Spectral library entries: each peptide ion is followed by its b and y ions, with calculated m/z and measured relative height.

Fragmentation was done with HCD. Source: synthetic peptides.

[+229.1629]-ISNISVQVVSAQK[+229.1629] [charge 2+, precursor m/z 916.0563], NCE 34
343.254	86 <b1>
376.276	69 <y1>
430.286	35 <b2>
504.334	44 <y2>
544.329	79 <b3>
575.371	38 <y3>
644.395	3 <y10++>
657.413	75 <b4>
662.403	100 <y4>
744.445	59 <b5>
761.472	74 <y5>
843.514	51 <b6>
860.540	49 <y6>
971.572	75 <b7>
988.599	58 <y7>
1070.641	50 <b8>
1087.667	27 <y8>
1169.709	42 <b9>
1174.699	64 <y9>
1256.741	15 <b10>
1287.783	13 <y10>
1327.778	6 <b11>
1401.826	14 <y11>
1455.837	8 <b12>
1488.858	35 <y12>

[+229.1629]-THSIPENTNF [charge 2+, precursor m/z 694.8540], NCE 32
166.086	2 <y1>
280.129	5 <y2>
331.218	3 <b1>
381.177	2 <y3>
383.226	1 <b5++>
447.748	4 <b6++>
468.277	8 <b2>
504.769	7 <b7++>
555.309	47 <b3>
612.315	5 <b9++>
668.393	100 <b4>
721.315	13 <y6>
765.446	1 <b5>
894.488	10 <b6>
1008.531	7 <b7>
1109.579	2 <b8>

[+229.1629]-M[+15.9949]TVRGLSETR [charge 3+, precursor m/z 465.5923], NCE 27
175.119	9 <y1>
276.167	100 <y2>
367.215	8 <b4++>
377.206	1 <b1>
405.209	1 <y3>
452.268	2 <b6++>
459.262	12 <y8++>
478.253	2 <b2>
492.241	5 <y4>
495.784	2 <b7++>
509.786	2 <y9++>
560.305	65 <b8++>
577.322	1 <b3>
610.829	6 <b9++>
662.347	5 <y6>

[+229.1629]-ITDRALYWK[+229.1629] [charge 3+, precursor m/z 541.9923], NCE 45
343.254	49 <b1>
358.219	25 <b4++>
363.213	2 <y3++>
376.276	100 <y1>
393.737	3 <b5++>
444.302	20 <b2>
450.279	3 <b6++>
455.273	2 <y5++>
531.811	5 <b7++>
533.324	14 <y6++>
559.329	56 <b3>
562.355	72 <y2>
624.851	4 <b8++>
641.361	6 <y8++>
715.430	5 <b4>
725.418	47 <y3>
786.467	1 <b5>
838.502	14 <y4>
899.551	2 <b6>
909.540	18 <y5>
1281.715	2 <y8>

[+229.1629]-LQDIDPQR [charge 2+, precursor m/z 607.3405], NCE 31
175.119	9 <y1>
343.254	5 <b1>
400.230	100 <y3>
471.313	3 <b2>
586.340	16 <b3>
628.341	7 <y5>
699.424	3 <b4>
814.451	87 <b5>
871.427	2 <y7>
1039.562	2 <b7>

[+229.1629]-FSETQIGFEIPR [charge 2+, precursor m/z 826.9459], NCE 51
175.119	100 <y1>
272.172	65 <y2>
377.239	60 <b1>
385.256	19 <y3>
464.271	46 <b2>
514.298	3 <y4>
593.313	81 <b3>
595.314	2 <y10++>
661.367	1 <y5>
694.361	44 <b4>
718.388	5 <y6>
822.419	49 <b5>
831.472	2 <y7>
935.504	6 <b6>
959.531	1 <y8>
992.525	8 <b7>

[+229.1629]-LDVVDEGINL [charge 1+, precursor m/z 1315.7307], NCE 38
343.254	13 <b1>
458.281	100 <b2>
557.350	32 <b3>
656.418	12 <b4>
771.445	32 <b5>
900.488	9 <b6>
957.509	11 <b7>
1070.593	2 <b8>
1184.636	1 <b9>

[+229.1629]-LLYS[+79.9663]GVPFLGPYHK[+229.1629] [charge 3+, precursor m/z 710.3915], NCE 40
257.171	49 <y2++>
338.703	11 <y3++>
343.254	36 <b1>
376.276	100 <y1>
387.229	25 <y4++>
415.740	53 <y5++>
456.338	35 <b2>
472.282	20 <y6++>
513.335	70 <y2>
545.816	7 <y7++>
594.342	30 <y8++>
619.402	16 <b3>
676.398	22 <y3>
773.451	37 <y4>
830.472	63 <y5>
843.422	4 <b5>
942.490	33 <b6>
943.556	20 <y6>
1090.625	7 <y7>
1187.677	12 <y8>